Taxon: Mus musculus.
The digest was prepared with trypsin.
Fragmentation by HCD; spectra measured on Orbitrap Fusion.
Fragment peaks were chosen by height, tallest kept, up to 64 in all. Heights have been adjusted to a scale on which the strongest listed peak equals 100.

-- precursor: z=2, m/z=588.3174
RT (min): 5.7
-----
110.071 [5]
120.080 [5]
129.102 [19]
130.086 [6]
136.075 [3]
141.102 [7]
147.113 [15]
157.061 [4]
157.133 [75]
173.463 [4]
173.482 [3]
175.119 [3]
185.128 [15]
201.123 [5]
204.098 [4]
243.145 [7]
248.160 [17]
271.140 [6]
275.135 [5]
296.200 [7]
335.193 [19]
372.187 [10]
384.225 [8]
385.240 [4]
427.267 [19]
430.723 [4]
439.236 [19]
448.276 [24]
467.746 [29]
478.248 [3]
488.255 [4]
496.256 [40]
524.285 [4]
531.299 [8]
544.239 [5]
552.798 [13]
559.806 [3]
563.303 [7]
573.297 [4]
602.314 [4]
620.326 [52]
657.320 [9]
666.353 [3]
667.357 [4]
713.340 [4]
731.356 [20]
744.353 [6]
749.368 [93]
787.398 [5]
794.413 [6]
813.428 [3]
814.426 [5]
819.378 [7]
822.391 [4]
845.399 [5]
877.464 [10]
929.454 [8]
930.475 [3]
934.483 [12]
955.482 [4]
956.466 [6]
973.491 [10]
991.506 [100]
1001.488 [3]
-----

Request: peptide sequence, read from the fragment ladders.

The uncharged mass of the precursor at m/z 588.3174 (2+) is 1174.620 Da.

From the C-terminus, the y series, with water plus one proton (19.018) as its origin:
y1 147.113: +128.095 = K
y2 248.160: +101.047 = T
y3 335.193: +87.033 = S
y4 448.276: +113.083 = L/I
y5 563.303: +115.027 = D
y6 620.326: +57.023 = G
y7 749.368: +129.042 = E
y(n) 991.506: +242.138 = a gap that could be E + L/I, or K + N
What remains between the final y ion and the whole peptide (MH+)? 184.12 = a gap that could be A + L/I

Here is the b series, read from the N-terminus and starting from a proton (1.007):
b2 185.128: +184.121 = a gap that could be A + L/I
b(n) 427.267: +242.139 = a gap that could be E + L/I, or K + N

That gives <gap 184.121><gap 242.139>EGDLSTK; these steps do not settle the rest. Leu and Ile weigh the same, so both are written L.

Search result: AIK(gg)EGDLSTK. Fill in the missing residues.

184.121: AI, 184.121 by calculation
242.139: K(gg), 242.138 by calculation
Its calculated mass is 1174.619 Da, and the precursor gives 1174.620.

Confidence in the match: very high
Fragment matches: 991.506 is y8, 749.368 is y7, 157.133 is a2, 620.326 is y6, 496.256 is y8²⁺, 448.276 is y4, 731.356 is y7-H2O, 129.102 is y1-H2O, 427.267 is b3, 335.193 is y3, 248.160 is y2, 185.128 is b2, 147.113 is y1, 552.798 is y9²⁺, 372.187 is K(gg)E internal, 973.491 is y8-H2O, 563.303 is y5, 130.086 is y1-NH3, 544.239 is K(gg)EGD internal, 201.123 is LS internal, 602.314 is y6-H2O